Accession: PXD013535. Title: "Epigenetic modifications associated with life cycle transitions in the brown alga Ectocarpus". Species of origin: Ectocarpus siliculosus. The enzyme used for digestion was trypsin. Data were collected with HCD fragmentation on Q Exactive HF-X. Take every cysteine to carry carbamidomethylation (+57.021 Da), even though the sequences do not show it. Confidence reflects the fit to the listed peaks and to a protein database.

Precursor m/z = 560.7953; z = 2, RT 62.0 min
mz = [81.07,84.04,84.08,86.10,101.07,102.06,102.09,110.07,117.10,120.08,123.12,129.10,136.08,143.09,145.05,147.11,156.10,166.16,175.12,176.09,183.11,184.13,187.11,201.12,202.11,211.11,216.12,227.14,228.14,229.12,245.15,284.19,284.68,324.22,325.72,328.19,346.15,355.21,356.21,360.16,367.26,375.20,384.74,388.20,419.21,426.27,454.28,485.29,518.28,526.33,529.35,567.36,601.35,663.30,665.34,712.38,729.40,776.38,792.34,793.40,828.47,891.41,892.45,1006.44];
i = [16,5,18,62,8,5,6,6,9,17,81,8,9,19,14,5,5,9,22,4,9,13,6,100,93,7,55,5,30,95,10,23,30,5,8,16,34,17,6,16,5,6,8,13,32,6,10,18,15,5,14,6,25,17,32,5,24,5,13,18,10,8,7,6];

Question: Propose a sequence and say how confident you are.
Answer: DIVQFVPM(+15.99)R (confidence 99%)

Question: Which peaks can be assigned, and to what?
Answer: {"84.04": "Q-NH3 immonium", "86.10": "L/I immonium", "101.07": "Q immonium", "120.08": "F immonium", "175.12": "y1", "201.12": "a2", "211.11": "b2-H2O", "229.12": "b2", "328.19": "b3", "355.21": "y3-CH4SO", "375.20": "internal VQF", "419.21": "y3", "454.28": "y4-CH4SO", "518.28": "y4", "601.35": "y5-CH4SO", "665.34": "y5", "729.40": "y6-CH4SO", "776.38": "y6-NH3", "793.40": "y6", "828.47": "y7-CH4SO"}